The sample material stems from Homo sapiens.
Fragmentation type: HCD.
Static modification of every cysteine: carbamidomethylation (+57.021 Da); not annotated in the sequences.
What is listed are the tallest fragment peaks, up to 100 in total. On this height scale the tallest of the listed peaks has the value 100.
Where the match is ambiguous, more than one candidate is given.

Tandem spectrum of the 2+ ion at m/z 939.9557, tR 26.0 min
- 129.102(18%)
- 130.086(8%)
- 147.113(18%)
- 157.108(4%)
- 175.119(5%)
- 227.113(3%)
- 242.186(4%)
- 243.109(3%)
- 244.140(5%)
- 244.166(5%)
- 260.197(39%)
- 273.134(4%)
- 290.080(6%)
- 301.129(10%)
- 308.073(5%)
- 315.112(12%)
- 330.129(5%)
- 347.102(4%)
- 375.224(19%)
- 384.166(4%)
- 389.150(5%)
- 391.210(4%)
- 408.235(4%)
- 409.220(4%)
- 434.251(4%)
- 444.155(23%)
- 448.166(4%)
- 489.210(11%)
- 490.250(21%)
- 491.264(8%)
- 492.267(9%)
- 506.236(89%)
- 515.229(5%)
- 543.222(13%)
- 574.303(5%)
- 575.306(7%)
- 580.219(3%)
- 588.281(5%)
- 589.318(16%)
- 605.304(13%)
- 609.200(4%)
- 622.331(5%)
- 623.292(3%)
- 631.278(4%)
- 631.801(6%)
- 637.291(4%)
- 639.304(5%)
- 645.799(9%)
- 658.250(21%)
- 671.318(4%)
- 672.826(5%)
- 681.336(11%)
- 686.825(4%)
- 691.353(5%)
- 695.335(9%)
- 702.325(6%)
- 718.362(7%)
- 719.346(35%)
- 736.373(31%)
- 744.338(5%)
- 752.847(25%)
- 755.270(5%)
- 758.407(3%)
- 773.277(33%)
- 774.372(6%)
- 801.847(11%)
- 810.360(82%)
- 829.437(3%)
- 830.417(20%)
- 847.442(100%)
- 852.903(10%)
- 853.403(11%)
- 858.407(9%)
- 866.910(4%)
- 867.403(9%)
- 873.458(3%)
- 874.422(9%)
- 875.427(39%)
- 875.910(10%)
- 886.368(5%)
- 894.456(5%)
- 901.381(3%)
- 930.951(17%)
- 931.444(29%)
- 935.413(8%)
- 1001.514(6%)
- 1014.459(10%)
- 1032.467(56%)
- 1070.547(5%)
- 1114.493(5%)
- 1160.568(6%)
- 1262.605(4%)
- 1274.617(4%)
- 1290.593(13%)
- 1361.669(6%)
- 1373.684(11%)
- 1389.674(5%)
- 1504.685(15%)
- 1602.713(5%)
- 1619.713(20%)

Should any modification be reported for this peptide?
No reportable modification.

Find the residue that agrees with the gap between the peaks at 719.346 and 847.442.
A residue mass of 128.095, that of lysine (K), matches the observed gap of 128.096.

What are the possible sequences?
RSFDVNKPGCEVDDLK
Posterior probability: 0.99

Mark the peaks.
129.102	y1-H2O
130.086	y1-NH3
147.113	y1
227.113	b2-NH3
242.186	y2-H2O
244.140	b2
260.197	y2
290.080	int CE
315.112	int PGC
330.129	int VDD
347.102	int GCE
375.224	y3
389.150	int CEV
391.210	b3
444.155	int PGCE
489.210	b4-NH3
490.250	y4
506.236	b4
543.222	int PGCEV
588.281	b5-NH3
589.318	y5
605.304	b5
637.291	b11-NH3 2+
645.799	b11 2+
658.250	int PGCEVD
686.825	b12-NH3 2+
691.353	a6
695.335	b12 2+
702.325	b6-NH3
718.362	y6
719.346	b6
744.338	b13-NH3 2+
752.847	b13 2+
801.847	b14-NH3 2+
810.360	b14 2+
829.437	b7-H2O
830.417	b7-NH3
847.442	b7
852.903	y15-H2O 2+
853.403	y15-H2O 2+ iso1
866.910	b15 2+
930.951	p-H2O 2+
931.444	p-NH3 2+
935.413	y8
1001.514	b9
1014.459	y9-H2O
1032.467	y9
1160.568	y10
1290.593	b11
1373.684	y12
1504.685	b13
1619.713	b14